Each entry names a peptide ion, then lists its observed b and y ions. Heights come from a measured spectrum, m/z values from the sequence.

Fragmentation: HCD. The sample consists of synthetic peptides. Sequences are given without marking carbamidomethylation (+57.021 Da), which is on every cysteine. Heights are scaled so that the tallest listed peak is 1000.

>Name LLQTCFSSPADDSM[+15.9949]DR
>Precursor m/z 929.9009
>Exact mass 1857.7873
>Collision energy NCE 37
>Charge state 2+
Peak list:
175.119[1000] <y1>
227.175[571] <b2>
290.146[116] <y2>
355.234[383] <b3>
437.181[59] <y3>
456.282[117] <b4>
461.682[83] <y8^2>
524.213[490] <y4>
639.240[380] <y5>
702.264[37] <y12^2>
754.267[150] <y6>
825.304[53] <y7>
922.357[805] <y8>
1009.389[321] <y9>
1096.421[506] <y10>
1243.490[259] <y11>
1403.520[134] <y12>
1504.568[115] <y13>
$$$$

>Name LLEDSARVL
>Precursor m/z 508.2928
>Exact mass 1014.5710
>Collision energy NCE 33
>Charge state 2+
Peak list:
132.102[19] <y1>
227.175[173] <b2>
231.170[9] <y2>
273.174[5] <y5^2>
356.218[13] <b3>
387.271[19] <y3>
442.745[5] <b8^2>
451.751[10] <y8^2>
458.309[42] <y4>
545.341[277] <y5>
660.367[362] <y6>
785.415[12] <b7>
789.410[1000] <y7>
884.484[5] <b8>
902.494[223] <y8>
$$$$

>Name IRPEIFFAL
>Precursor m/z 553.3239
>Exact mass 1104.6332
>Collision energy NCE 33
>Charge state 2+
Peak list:
132.102[289] <y1>
203.139[307] <y2>
270.192[55] <b2>
305.190[13] <b5^2>
350.207[21] <y3>
378.724[65] <b6^2>
452.258[62] <b7^2>
487.777[23] <b8^2>
496.288[119] <b4>
609.372[385] <b5>
756.440[1000] <b6>
903.509[689] <b7>
974.546[306] <b8>
992.556[6] <y8>
$$$$

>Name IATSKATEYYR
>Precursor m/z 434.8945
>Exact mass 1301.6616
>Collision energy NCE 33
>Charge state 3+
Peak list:
175.119[219] <y1>
185.128[165] <b2>
251.155[20] <b5^2>
338.182[84] <y2>
465.738[257] <y7^2>
501.246[249] <y3>
509.254[161] <y8^2>
559.777[149] <y9^2>
564.782[61] <b10^2>
595.296[216] <y10^2>
630.288[176] <y4>
731.336[580] <y5>
802.373[1000] <y6>
930.468[173] <y7>
1017.500[124] <y8>
1118.548[10] <y9>
$$$$

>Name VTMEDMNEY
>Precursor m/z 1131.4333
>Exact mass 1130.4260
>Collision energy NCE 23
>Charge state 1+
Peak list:
201.123[19] <b2>
311.124[23] <y2>
332.164[17] <b3>
425.167[84] <y3>
461.206[87] <b4>
556.207[103] <y4>
576.233[344] <b5>
671.234[126] <y5>
707.274[372] <b6>
800.277[106] <y6>
821.317[404] <b7>
931.317[165] <y7>
950.359[1000] <b8>
1032.365[26] <y8>
$$$$

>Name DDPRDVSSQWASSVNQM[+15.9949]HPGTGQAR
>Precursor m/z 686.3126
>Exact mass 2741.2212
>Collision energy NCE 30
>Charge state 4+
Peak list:
175.119[30] <y1>
231.061[25] <b2>
246.156[7] <y2>
343.683[12] <y7^2>
349.659[7] <b6^2>
374.215[7] <y3>
393.175[16] <b7^2>
485.730[20] <y9^2>
495.900[8] <y14^3>
500.720[24] <b9^2>
549.759[14] <y10^2>
589.305[18] <y6>
593.760[49] <b10^2>
606.781[123] <y11^2>
629.278[34] <b11^2>
656.315[77] <y12^2>
686.358[1000] <y7>
698.310[38] <b6>
699.831[127] <y13^2>
743.347[357] <y14^2>
778.865[234] <y15^2>
785.342[34] <b7>
823.417[55] <y8>
871.905[89] <y16^2>
970.452[24] <y9>
1000.433[162] <b9>
$$$$

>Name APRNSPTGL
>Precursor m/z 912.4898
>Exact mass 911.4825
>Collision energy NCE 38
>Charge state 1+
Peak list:
169.097[253] <b2>
325.198[834] <b3>
387.224[1000] <y4>
744.400[328] <y7>
$$$$

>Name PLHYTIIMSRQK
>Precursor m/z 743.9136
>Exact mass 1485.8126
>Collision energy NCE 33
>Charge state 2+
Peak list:
147.113[235] <y1>
348.203[493] <b3>
511.266[178] <b4>
518.305[110] <y4>
570.316[104] <y9^2>
638.845[692] <y10^2>
649.345[198] <y5>
695.387[139] <y11^2>
762.429[334] <y6>
875.513[315] <y7>
976.561[1000] <y8>
1139.624[934] <y9>
1276.683[195] <y10>
$$$$

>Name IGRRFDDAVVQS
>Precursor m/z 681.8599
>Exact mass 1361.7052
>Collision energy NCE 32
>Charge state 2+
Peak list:
106.050[11] <y1>
234.108[156] <y2>
327.214[24] <b3>
333.177[71] <y3>
373.209[365] <b6^2>
430.722[1000] <b7^2>
466.241[220] <b8^2>
503.282[34] <y5>
515.775[468] <b9^2>
565.309[419] <b10^2>
625.318[29] <y11^2>
629.339[554] <b11^2>
745.410[169] <b6>
860.437[133] <b7>
1030.543[38] <b9>
1129.611[35] <b10>
$$$$

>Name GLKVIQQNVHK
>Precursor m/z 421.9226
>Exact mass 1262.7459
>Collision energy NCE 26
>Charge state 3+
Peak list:
147.113[182] <y1>
171.113[129] <b2>
249.145[13] <y4^2>
256.184[15] <b5^2>
284.172[224] <y2>
299.208[72] <b3>
313.174[37] <y5^2>
320.213[101] <b6^2>
377.204[89] <y6^2>
383.240[126] <y3>
384.242[33] <b7^2>
398.276[403] <b4>
433.746[153] <y7^2>
441.264[23] <b8^2>
483.280[310] <y8^2>
497.283[325] <y4>
511.360[330] <b5>
547.327[1000] <y9^2>
559.327[72] <b10^2>
603.870[18] <y10^2>
625.342[359] <y5>
639.419[116] <b6>
753.400[163] <y6>
767.477[33] <b7>
866.484[77] <y7>
881.520[34] <b8>
965.553[35] <y8>
980.589[27] <b9>
$$$$